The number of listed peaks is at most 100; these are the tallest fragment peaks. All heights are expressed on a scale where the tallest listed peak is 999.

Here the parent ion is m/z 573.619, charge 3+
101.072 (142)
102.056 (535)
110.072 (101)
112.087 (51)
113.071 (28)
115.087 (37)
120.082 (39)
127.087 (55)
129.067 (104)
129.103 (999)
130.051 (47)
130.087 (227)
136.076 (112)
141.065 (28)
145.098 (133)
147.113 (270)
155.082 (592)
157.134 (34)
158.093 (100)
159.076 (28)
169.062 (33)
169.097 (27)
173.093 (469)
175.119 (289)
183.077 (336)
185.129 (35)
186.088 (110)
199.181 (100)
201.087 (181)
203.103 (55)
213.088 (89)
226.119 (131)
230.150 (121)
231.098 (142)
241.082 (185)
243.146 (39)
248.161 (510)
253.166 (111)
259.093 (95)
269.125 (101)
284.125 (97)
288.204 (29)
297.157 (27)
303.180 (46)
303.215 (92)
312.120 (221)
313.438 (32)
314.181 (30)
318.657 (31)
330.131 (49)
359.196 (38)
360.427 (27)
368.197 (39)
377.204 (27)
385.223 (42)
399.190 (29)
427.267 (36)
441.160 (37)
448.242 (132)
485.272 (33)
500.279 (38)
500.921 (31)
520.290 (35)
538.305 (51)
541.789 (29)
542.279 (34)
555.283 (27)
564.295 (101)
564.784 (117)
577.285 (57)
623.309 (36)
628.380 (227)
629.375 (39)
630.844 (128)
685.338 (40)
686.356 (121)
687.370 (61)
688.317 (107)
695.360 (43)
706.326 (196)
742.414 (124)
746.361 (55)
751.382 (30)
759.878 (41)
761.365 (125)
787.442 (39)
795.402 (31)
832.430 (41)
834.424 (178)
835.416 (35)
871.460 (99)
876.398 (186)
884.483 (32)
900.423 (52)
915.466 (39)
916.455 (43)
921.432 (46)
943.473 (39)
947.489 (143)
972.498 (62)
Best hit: EAEEANKLKEEAETK (0.99)
Formula: C71H119N19O30
Matched intensity: 48%
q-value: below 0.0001
Organism: Neurospora crassa
Measured neutral mass: 1717.835 Da
Order not fixed by the main ion series: A5-N6, K7-L8
Peak labels: a_1 at 102.056 | y_1-H2O at 129.103 | y_1-NH3 at 130.087 | y_1 at 147.113 | a_2 at 173.093 | b_2-H2O at 183.077 | b_2 at 201.087 | y_2-H2O at 230.150 | y_2 at 248.161 | b_3-H2O at 312.120 | internal-ANK at 314.181 | b_3 at 330.131 | y_3-H2O at 359.196 | y_3 at 377.204 | internal-ANKL at 427.267 | b_4-H2O at 441.160 | y_4 at 448.242 | y_9++ at 538.305 | y_5 at 577.285 | y_11++ at 630.844 | y_12-H2O++ at 686.356 | y_6-H2O at 688.317 | y_12++ at 695.360 | y_6 at 706.326 | y_13-NH3++ at 751.382 | y_13++ at 759.878 | y_14++ at 795.402 | y_7 at 834.424

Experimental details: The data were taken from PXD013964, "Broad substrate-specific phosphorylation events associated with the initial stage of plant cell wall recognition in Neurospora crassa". Organism(s): Neurospora crassa. The study asks how Neurospora crassa changes protein phosphorylation in the first minutes after sensing plant cell wall-related sugars. Sucrose-grown wild-type mycelium was starved briefly, then shifted for 2 min to D-galacturonic acid plus L-rhamnose, D-glucose, D-xylose, cellobiose or glucomannodextrins, or kept for 1 h without carbon, with 4 biological replicates. Global proteome and IMAC-enriched phosphoproteome were measured label-free. Sample details: strain: FGSC 2489; genotype: wild type; medium: Vogel's salts, pre-grown on 2% sucrose; treatment: cellobiose; dose: 0.5%; time: 2 minute. Enzyme: trypsin. Measured on Q Exactive.